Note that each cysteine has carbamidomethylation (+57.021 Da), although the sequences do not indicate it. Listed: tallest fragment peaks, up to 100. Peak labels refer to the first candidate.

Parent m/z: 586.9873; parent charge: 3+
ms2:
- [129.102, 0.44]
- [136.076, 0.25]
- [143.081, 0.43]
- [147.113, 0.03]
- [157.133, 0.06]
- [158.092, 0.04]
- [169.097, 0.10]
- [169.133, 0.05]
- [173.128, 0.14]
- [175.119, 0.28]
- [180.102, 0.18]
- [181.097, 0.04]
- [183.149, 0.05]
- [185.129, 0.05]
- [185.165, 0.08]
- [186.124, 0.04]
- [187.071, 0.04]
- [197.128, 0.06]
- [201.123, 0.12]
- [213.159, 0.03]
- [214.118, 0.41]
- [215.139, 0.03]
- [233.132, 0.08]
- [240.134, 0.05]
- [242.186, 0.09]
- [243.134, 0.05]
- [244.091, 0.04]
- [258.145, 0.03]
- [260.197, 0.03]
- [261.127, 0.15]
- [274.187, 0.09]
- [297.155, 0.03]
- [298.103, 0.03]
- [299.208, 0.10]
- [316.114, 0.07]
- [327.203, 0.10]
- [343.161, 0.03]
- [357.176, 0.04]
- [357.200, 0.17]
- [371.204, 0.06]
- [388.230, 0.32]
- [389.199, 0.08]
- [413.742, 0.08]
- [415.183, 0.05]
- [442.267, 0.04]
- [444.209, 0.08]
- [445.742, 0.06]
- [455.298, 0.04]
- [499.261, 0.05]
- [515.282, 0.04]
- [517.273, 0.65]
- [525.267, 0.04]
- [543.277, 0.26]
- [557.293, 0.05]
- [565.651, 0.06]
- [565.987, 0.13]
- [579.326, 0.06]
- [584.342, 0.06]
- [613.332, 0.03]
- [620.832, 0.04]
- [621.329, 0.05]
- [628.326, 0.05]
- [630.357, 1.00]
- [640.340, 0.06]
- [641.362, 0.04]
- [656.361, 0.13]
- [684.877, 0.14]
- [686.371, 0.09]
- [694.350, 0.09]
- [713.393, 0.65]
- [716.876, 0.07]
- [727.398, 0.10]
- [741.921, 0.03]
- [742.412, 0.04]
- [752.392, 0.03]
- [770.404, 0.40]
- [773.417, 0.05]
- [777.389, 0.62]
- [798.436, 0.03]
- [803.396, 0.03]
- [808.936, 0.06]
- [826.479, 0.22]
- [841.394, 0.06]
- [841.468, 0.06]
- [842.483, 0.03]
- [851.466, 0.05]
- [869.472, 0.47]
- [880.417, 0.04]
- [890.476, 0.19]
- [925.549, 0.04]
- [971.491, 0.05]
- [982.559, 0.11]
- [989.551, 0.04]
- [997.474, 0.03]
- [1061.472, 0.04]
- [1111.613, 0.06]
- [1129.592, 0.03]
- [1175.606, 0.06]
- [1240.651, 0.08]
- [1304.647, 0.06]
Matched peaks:
ion	m/z
y5	630.36
y6-CH4SO	713.39
y4	517.27
y6	777.39
b9	869.47
b2	143.08
b3	214.12
b8	770.40
y3	388.23
y1	175.12
y7-CH4SO	826.48
y7	890.48
y6-CH4SO^2	357.20
internal-LM[Oxidation]	261.13
y12-CH4SO^2	684.88
b10	982.56
b4	327.20
a4	299.21
y2	274.19
internal-LK	242.19
internal-KEGE	444.21
y7-CH4SO^2	413.74
y6^2	389.20
internal-VL-CO	185.17
internal-LM[Oxidation]-CO	233.13
y11-CH4SO	1240.65
internal-EGE	316.11
y12^2	716.88
y10-CH4SO	1111.61
internal-AL-CO	157.13
y7^2	445.74
prec-CH4SO^3	565.65
y14^2	808.94
y11	1304.65
b6	584.34
y10	1175.61
y3-NH3	371.20
b9-H2O	851.47
internal-EGEV	415.18
y13^2	773.42
y4-H2O	499.26
internal-AL	185.13
internal-LE	243.13
internal-KE-H2O	240.13
y8-CH4SO	925.55
b7	641.36
a8	742.41
internal-ALKE	442.27
y1-NH3	158.09
internal-LEN	357.18
internal-EG	187.07
y8	989.55
internal-EN	244.09
a3	186.12
b5	455.30
internal-EGE-H2O	298.10
internal-KE	258.15
b8-H2O	752.39
internal-ENV	343.16
y5-NH3	613.33
b11	1129.59
internal-VL	213.16
internal-LE-CO	215.14
Possible identities:
1) AAALKEGEVLM[Oxidation]LENVR - 0.99
Chemical formula: C75H131N21O25S
Precursor error: +3.1 ppm
Intensity explained: 74%
Bond coverage: 14 of 15
Protein's organism: Acetivibrio thermocellus

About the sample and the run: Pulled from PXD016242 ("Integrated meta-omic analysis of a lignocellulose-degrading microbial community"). Sample conditions: organism: SEM1b microbial consortium (Ruminiclostridium thermocellum, Coprothermobacter proteolyticus, Methanothermobacter thermautotrophicus and others); material: cells from culture; medium: spruce cellulose medium; time: 23 h. Digested with trypsin. MS instrument: Q Exactive | fragmentation: HCD.